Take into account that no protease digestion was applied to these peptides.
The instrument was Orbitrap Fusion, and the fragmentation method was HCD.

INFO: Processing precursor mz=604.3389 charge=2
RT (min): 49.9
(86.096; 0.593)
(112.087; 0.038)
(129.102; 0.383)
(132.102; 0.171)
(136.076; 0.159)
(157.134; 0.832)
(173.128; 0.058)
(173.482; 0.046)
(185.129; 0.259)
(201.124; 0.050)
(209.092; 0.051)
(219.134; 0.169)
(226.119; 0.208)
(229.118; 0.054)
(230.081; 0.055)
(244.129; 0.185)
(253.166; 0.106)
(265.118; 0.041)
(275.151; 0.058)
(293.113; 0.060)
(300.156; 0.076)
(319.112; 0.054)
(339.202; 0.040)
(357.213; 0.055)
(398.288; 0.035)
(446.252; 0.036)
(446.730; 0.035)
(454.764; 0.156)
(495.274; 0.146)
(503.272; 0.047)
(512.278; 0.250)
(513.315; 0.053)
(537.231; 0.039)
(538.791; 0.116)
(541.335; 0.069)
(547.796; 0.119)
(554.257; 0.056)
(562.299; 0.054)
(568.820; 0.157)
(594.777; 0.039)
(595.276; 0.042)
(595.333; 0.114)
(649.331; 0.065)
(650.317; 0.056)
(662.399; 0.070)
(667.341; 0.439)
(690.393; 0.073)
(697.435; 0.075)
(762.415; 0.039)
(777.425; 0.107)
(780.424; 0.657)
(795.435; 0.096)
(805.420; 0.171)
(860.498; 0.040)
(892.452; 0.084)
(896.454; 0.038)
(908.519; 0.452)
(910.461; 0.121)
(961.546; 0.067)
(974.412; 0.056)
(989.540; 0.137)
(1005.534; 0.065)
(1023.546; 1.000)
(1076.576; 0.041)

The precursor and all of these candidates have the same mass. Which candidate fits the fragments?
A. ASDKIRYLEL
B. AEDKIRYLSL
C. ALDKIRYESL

C

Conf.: 0.99
Matched peaks: 1023.546 is y8, 157.134 is a2, 780.424 is y6, 86.096 is immonium L/I, 908.519 is y7, 667.341 is y5, 185.129 is b2, 512.278 is y8^2, 244.129 is DK internal, 132.102 is y1, 219.134 is y2, 136.076 is immonium Y, 568.820 is y9^2, 454.764 is y7^2, 495.274 is b8^2, 989.540 is b8, 538.791 is b9^2, 595.333 is prec-18^2, 300.156 is b3, 697.435 is b6, 541.335 is b5, 961.546 is a8, 649.331 is y5-18, 1005.534 is y8-18, 293.113 is YE internal, 650.317 is y5-17, 357.213 is LDK internal, 229.118 is LD internal, 562.299 is IRYE internal, 513.315 is DKIR internal, 201.124 is y2-18, 503.272 is y8-18^2, 1076.576 is b9, 265.118 is YE-28 internal, 860.498 is b7, 762.415 is y6-18, 112.087 is immonium R-17, 446.252 is y7-17^2, 398.288 is KIR internal